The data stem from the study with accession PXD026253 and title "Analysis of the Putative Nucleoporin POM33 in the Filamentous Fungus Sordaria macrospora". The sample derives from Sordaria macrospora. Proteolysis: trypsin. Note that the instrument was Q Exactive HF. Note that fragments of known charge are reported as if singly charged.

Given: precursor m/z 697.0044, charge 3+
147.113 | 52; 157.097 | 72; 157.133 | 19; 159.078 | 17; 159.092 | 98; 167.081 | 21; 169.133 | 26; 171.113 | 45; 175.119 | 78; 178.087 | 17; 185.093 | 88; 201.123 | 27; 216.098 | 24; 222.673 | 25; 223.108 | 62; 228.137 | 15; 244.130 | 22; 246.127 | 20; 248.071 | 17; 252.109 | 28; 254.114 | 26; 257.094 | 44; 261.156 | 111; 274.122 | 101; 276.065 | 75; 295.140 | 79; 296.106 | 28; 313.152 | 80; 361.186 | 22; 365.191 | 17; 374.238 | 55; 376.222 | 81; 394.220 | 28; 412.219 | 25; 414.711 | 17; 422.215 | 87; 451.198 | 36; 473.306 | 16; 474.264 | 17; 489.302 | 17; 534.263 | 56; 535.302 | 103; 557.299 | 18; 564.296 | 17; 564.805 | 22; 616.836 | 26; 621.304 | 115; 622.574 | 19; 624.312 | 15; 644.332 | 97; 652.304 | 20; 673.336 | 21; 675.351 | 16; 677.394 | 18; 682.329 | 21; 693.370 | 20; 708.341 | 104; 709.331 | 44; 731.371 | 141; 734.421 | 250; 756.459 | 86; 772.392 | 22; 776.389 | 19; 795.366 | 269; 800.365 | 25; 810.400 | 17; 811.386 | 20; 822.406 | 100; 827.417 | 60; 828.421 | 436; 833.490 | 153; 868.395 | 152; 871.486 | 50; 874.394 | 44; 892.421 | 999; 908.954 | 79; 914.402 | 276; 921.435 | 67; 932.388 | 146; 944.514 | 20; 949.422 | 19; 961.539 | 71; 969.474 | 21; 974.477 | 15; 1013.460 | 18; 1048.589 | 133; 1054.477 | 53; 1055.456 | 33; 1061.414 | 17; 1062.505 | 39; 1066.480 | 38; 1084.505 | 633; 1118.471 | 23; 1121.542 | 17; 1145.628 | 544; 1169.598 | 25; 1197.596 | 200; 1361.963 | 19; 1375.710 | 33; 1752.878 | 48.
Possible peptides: {"AVGGHIGTEFDLPSSGIM(ox)ER": "99%"}
Mods: oxidation on M18 | Cleavages seen: 14 of 19 | From protein: Methyltransferase (SMACR_09545, A0A8S8ZWZ3) | Protein positions: 275-294 | Organism: Sordaria macrospora | Order not fixed by the main ion series: A1-V2, G4-H5, G7-T8, G16-I17, M18-E19
Peaks accounted for: y1 175.119 | y3 451.198 | y5 621.304 | y6 708.341 | y7 795.366 | y8 892.421 | b2 171.113 | b3 228.137 | b5 422.215 | b6 535.302 | b8 693.370 | b9 822.406 | b10 969.474 | b11 1084.505 | b12 1197.596 | y7-CH4SO 731.371 | y8-CH4SO 828.421 | b8-H2O 675.351 | b11-H2O 1066.480 | b14-H2O++ 682.329 | a5 394.220 | a12 1169.598 | internal-GGH 252.109 | internal-GGHI 365.191